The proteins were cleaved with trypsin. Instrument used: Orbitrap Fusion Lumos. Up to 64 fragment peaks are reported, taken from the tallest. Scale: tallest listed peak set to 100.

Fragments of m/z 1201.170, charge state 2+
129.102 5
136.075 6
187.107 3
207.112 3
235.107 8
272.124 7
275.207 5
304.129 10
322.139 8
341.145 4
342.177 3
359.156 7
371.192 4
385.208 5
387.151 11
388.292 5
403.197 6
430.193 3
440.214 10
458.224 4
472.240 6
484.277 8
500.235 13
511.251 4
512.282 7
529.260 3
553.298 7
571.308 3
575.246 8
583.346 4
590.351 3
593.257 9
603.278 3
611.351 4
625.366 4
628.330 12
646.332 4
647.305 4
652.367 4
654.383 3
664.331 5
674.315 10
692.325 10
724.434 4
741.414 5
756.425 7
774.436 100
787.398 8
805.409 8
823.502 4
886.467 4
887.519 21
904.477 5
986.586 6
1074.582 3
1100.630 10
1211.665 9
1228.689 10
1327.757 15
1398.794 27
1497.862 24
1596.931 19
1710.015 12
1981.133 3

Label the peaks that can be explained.
y2 +KK = 275.21 | y3 +I = 388.29 | y5 +SD = 590.35 | y7 +PS = 774.44 | y8 +I = 887.52 | y9 +V = 986.59 | y10 +N = 1100.63 | y11 +Q = 1228.69 | y12 +V = 1327.76 | y13 +A = 1398.79 | y14 +V = 1497.86 | y15 +V = 1596.93 | y16 +I = 1710.02 | y19 +GDV = 1981.13 | b2 +YA = 235.11 | b3 +S = 322.14 | b6 +VGD = 593.26 | b7 +V = 692.33 | b8 +I = 805.41 | b9 +V = 904.48 | b11 +VA = 1074.58 | y1-H2O = 129.10 | y7-H2O = 756.43 | y11-NH3 = 1211.67 | b3-H2O = 304.13 | b4-H2O = 403.20 | b6-H2O = 575.25 | b7-H2O = 674.32 | b8-H2O = 787.40 | b9-H2O = 886.47 | a2 = 207.11 | a7 = 664.33 | int SV = 187.11 | int VGD = 272.12 | int VQN = 342.18 | int SVGD = 359.16 | int VGDV = 371.19 | int GDVI = 385.21 | int PSSD = 387.15 | int PSSDI = 500.24 | int PSSDIK = 628.33 | imm(Y) = 136.08

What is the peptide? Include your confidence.
YASVGDVIVVAVQNVIPSSDIKK (confidence 0.99)

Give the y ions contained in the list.
y2, y3, y5, y7, y8, y9, y10, y11, y12, y13, y14, y15, y16 and y19.

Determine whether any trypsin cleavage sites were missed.
Uncut after K22; total 1.

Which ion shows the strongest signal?
That's y7 at m/z 774.436, in other words the last 7 residues (PSSDIKK), charge 1+.

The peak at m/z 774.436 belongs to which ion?
At m/z 774.436: y7, corresponding to the last 7 residues (PSSDIKK), charge 1+.